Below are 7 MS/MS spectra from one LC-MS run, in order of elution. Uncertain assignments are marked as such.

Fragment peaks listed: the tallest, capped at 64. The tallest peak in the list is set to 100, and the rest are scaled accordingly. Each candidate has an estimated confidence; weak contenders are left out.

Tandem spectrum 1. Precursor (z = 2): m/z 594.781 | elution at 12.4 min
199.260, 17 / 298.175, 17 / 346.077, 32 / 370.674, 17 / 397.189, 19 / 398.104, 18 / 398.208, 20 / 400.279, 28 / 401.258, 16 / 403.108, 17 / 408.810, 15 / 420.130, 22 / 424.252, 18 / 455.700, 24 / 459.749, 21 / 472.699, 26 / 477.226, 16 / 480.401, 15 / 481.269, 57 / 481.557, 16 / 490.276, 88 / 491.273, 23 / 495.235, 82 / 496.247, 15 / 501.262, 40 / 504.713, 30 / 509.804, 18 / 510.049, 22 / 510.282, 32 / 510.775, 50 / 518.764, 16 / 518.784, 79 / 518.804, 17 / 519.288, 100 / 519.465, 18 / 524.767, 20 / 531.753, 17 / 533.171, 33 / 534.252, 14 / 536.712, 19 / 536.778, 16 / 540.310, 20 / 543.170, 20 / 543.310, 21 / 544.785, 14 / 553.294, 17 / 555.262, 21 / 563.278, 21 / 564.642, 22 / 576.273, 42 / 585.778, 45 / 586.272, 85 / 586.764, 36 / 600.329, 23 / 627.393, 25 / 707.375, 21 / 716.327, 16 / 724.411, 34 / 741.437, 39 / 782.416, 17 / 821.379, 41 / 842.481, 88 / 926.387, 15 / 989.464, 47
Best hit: (+57.02)-AAPASSAGASDAR (confidence 0.35)
Fragment annotation:
  495.235 y11++
  576.273 y6
  585.778 p-H2O++
  586.272 p-NH3++
  716.327 y8-H2O
  821.379 y9
  989.464 y11

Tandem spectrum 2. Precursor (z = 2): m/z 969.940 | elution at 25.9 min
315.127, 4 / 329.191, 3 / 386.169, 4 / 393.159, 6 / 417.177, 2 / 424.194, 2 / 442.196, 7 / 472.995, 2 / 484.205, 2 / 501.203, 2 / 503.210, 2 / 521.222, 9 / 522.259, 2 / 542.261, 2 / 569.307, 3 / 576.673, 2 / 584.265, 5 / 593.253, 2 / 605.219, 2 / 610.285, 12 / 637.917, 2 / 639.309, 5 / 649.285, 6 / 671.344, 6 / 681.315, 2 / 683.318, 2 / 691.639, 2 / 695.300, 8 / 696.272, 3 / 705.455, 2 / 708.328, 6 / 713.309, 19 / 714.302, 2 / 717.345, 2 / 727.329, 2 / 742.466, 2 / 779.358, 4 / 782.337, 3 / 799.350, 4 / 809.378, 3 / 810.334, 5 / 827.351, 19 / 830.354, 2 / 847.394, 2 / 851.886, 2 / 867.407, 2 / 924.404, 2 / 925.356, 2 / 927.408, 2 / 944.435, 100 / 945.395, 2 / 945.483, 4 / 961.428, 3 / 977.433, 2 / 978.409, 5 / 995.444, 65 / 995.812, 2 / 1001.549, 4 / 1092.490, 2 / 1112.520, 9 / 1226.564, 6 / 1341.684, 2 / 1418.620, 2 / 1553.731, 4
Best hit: (+57.02)-AGEAPTENPAPPTQQSSAE (confidence 0.50); else AGE(+57.02)APTENPAPPTQQSSAE (confidence 0.10)
The doubt is over which residue is modified.
Fragment annotation (top candidate):
  315.127 b3
  386.169 b4
  393.159 y4
  442.196 int(PTEN)
  503.210 y5-H2O
  521.222 y5
  584.265 b6
  610.285 int(PTENPA)
  639.309 int(PPTQQS)
  649.285 y6
  695.300 b7-H2O
  713.309 b7
  810.334 b8-NH3
  827.351 b8
  830.354 y8-NH3
  847.394 y8
  924.404 b9
  927.408 y9-NH3
  944.435 y9
  961.428 p-NH3++
  977.433 b10-H2O
  978.409 b10-NH3
  995.444 b10
  1092.490 b11
  1112.520 y11
  1226.564 y12
  1553.731 y15

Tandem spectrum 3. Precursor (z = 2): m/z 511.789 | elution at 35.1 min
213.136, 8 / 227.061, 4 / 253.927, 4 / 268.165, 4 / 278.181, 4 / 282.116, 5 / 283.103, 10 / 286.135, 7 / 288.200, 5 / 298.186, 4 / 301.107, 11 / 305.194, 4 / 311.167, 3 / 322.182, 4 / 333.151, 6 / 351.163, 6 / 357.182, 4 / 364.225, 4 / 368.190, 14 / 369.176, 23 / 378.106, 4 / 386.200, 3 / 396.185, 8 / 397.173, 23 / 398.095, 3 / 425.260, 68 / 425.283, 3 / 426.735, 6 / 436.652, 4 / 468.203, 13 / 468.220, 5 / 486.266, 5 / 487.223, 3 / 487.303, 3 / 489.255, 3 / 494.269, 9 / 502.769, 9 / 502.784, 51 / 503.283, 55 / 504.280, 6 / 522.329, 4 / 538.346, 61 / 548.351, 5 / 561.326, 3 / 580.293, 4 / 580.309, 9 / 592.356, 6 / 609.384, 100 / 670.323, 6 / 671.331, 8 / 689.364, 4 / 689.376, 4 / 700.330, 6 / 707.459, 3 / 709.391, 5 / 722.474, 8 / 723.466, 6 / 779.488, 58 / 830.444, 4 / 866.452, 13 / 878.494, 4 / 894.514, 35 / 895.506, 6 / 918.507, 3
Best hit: QDGLALHIR (confidence 0.99)
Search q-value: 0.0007
Order not fixed by the main ion series: I8-R9
Fragment annotation:
  283.103 b3-H2O
  288.200 y2
  305.194 y5++
  368.190 b7++
  396.185 b4-H2O
  397.173 b4-NH3
  425.260 y3
  468.203 b5-NH3
  502.784 p-H2O++
  503.283 p-NH3++
  538.346 y4
  580.309 b6-H2O
  592.356 y5-NH3
  609.384 y5
  722.474 y6
  779.488 y7
  830.444 b8-H2O
  894.514 y8

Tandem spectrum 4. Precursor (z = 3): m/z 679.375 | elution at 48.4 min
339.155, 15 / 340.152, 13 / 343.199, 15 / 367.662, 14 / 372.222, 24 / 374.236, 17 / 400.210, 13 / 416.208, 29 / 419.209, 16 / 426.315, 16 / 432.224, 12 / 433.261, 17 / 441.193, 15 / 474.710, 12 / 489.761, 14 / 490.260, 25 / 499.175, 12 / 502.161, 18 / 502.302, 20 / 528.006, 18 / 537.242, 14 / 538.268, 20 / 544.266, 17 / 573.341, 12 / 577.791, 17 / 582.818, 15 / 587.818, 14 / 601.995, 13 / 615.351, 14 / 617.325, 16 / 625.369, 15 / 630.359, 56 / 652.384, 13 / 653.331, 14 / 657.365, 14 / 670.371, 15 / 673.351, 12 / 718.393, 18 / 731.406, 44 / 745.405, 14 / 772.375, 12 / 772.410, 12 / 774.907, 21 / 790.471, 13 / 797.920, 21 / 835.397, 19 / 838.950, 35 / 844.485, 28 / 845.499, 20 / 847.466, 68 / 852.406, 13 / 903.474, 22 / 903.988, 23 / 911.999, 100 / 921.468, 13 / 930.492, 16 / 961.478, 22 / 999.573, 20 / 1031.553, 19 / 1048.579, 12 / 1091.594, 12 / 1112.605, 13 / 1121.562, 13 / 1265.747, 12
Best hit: TIQVENSH(+57.02)LILTGAGALNK (confidence 0.60); else TIQVE(+57.02)NSHLILTGAGALNK (confidence 0.10)
The doubt is over which residue is modified.
Fragment annotation (top candidate):
  343.199 b3
  374.236 y3
  502.302 y5
  573.341 y6
  587.818 b10-H2O++
  630.359 y7
  731.406 y8
  772.375 b7
  797.920 y15++
  838.950 y16-NH3++
  844.485 y9
  847.466 y16++

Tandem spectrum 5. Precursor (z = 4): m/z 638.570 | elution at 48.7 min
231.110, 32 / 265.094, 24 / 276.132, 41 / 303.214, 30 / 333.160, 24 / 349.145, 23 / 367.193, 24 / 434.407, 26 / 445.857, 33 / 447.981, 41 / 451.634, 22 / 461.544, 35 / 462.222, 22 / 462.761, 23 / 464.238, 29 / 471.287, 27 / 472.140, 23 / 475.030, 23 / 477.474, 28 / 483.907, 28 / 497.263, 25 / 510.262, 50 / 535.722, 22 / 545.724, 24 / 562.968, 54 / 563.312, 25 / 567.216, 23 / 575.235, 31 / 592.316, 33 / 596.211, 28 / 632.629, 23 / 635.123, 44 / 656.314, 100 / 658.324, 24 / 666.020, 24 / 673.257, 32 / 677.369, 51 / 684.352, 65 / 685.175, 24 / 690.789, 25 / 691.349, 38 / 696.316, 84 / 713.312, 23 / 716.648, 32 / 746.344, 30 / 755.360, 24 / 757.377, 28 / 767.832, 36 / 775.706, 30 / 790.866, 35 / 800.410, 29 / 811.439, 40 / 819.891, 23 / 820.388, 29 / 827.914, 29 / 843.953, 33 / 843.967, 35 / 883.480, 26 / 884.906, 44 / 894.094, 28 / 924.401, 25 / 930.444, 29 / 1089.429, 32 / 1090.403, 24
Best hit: (+57.02)-IHAYNLETNAWEEIATKPHEK (confidence 0.35)
Fragment annotation:
  510.262 y4
  656.314 b5
  684.352 y11++

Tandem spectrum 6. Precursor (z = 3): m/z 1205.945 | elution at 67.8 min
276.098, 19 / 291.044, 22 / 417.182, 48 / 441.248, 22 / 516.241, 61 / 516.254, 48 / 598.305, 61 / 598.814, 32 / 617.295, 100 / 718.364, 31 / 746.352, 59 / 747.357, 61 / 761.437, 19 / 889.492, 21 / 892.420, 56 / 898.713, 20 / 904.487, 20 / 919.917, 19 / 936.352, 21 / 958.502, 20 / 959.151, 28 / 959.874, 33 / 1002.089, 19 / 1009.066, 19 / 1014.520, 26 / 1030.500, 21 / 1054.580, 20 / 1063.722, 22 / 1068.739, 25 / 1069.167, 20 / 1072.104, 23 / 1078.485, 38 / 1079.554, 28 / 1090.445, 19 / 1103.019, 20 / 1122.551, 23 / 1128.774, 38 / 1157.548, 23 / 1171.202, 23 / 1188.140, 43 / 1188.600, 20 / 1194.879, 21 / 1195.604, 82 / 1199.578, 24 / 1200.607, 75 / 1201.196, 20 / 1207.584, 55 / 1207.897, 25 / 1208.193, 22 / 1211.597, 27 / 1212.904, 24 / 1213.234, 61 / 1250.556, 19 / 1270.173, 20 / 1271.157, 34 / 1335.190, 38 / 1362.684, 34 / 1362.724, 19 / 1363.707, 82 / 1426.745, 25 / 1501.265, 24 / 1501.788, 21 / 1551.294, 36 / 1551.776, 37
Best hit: (+57.02)-VMEVTFQGEYPATLVSQGAEIIPSGTEHPVFPK (confidence 0.40)
Fragment annotation:
  417.182 b3
  441.248 int(PVFP)
  516.254 b4
  598.305 y11++
  617.295 b5
  746.352 b6-H2O
  892.420 b7
  1078.485 b9
  1188.140 y23++
  1195.604 y11
  1362.684 y26++
  1426.745 y27++

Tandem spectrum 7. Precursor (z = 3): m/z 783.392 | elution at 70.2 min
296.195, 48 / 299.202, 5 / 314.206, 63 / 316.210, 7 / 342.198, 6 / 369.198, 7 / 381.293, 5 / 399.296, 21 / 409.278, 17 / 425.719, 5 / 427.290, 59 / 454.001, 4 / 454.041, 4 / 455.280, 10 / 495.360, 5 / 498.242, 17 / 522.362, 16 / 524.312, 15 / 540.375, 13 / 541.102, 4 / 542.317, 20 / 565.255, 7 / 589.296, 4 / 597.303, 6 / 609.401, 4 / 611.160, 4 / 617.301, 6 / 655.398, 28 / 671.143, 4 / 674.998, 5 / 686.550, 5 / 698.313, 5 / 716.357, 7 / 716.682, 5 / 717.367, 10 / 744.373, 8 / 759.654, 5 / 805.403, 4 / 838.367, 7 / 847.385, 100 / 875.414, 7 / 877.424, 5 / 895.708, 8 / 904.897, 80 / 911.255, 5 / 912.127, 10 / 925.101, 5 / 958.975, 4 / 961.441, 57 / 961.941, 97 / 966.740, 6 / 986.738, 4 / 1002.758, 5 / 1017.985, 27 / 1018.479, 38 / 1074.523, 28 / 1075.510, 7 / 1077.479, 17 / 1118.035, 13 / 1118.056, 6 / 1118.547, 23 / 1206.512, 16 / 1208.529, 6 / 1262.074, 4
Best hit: ISLLLDPGSFVESDMFVEH(+57.02)R (confidence 0.70)
Fragment annotation:
  296.195 b3-H2O
  314.206 b3
  342.198 int(LLD)
  369.198 y2
  399.296 a4
  409.278 b4-H2O
  427.290 b4
  498.242 y3
  522.362 b5-H2O
  540.375 b5
  597.303 y4
  655.398 b6
  716.682 y18+++
  744.373 y5
  838.367 y14-H2O++
  847.385 y14++
  875.414 y6
  904.897 y15++
  961.441 y16++
  961.941 y16++ M+1
  1017.985 y17++
  1018.479 y17++ M+1
  1074.523 y18++
  1077.479 y8
  1118.035 y19++
  1206.512 y9

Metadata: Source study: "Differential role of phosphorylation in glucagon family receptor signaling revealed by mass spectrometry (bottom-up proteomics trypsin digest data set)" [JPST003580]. Organism of origin: Homo sapiens. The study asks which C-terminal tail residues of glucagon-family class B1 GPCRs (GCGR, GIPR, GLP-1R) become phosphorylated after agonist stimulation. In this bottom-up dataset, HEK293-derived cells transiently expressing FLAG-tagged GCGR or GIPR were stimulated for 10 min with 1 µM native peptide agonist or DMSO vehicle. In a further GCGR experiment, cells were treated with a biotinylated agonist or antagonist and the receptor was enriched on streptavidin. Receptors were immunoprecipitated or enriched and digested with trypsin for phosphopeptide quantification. The sample: strain: FreeStyle 293-F; material: cells; treatment: biotinylated GCGR agonist; dose: 1 µM; time: 10 min. Enzyme used for proteolysis: trypsin.